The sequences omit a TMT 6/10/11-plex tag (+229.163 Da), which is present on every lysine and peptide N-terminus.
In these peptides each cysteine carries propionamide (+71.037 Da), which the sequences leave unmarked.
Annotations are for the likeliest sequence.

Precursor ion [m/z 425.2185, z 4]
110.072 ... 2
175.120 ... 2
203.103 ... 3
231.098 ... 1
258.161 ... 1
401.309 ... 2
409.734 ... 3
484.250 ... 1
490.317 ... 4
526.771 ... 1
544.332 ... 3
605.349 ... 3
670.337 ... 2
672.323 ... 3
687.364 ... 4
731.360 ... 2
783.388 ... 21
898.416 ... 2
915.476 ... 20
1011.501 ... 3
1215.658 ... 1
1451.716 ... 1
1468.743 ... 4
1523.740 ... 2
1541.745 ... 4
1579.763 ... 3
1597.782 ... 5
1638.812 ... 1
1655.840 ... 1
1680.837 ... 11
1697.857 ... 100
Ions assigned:
m/z 1697.86: parent
m/z 783.39: y6
m/z 915.48: b6
m/z 687.36: b4
m/z 1011.50: y8
m/z 175.12: y1
m/z 898.42: y7
m/z 110.07: imm(H)
m/z 1523.74: b11
m/z 526.77: b7++
m/z 258.16: b2++
ID: ERGDIN(deam)HERGER (secure)
Precursor error: +0.3 ppm
From protein: Sodium/potassium-transporting ATPase subunit beta-1 (Atp1b1, P14094)
Position in protein: 135-146
Protein's organism: Mus musculus
Neutral mass: 1696.845 Da

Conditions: Source species: Mus musculus. The sample: material: brain myelin; mixed conditions: wild type and FA2H knockout at 6, 13 and 17 months. Protein cleavage by trypsin. Mass spectrometer: LTQ Orbitrap Velos. Processing: isotope clusters collapsed and converted to charge 1; other peaks left as measured.